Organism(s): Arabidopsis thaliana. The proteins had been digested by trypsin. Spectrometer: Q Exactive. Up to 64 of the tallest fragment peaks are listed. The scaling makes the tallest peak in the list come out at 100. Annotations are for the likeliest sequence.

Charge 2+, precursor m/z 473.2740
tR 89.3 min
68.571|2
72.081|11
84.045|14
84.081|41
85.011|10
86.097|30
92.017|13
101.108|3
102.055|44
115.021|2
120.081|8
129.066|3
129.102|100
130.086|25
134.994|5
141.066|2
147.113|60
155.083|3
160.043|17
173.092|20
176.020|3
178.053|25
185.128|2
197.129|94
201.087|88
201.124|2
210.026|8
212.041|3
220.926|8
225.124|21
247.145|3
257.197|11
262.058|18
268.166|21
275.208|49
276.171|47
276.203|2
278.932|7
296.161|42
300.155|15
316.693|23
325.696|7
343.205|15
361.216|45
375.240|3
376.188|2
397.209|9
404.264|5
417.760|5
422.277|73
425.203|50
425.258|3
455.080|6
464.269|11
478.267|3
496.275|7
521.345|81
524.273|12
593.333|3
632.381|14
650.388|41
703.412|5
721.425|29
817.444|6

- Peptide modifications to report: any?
  Yes. Modification(s): cyclisation to pyroglutamate on the N-terminus.

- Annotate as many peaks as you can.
  immonium V = 72.081, a1 = 84.045, immonium K-NH3 = 84.081, immonium L/I = 86.097, immonium K = 101.108, immonium E = 102.055, immonium F = 120.081, y1-H2O = 129.102, y1-NH3 = 130.086, y1 = 147.113, internal AE-CO = 173.092, internal LA = 185.128, a2 = 197.129, internal AE = 201.087, b2 = 225.124, internal VF = 247.145, y2-H2O = 257.197, a3 = 268.166, y2 = 275.208, internal FK = 276.171, b3 = 296.161, internal AEV = 300.155, y5-H2O++ = 316.693, y5++ = 325.696, y6++ = 361.216, internal VFK = 375.240, internal EVF = 376.188, a4 = 397.209, y3-H2O = 404.264, y7++ = 417.760, y3 = 422.277, b4 = 425.203, prec-H2O++ = 464.269, a5 = 496.275, y4 = 521.345, b5 = 524.273, y5-H2O = 632.381, y5 = 650.388, y6-H2O = 703.412, y6 = 721.425

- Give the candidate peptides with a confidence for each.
  (pyro)-QLAEVFKK
Certainty: 99%

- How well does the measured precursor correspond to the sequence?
  Error +0.3 ppm vs. calculated m/z 473.2738.

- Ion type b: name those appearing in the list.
  b2, b3, b4 and b5.

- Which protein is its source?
  GrpE protein homolog 2, mitochondrial (Mge2, Q8LB47), residues 249 to 256 (shared; other genes: 2).

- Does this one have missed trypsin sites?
  The missed-cleavage count is 1, with no cut after K7.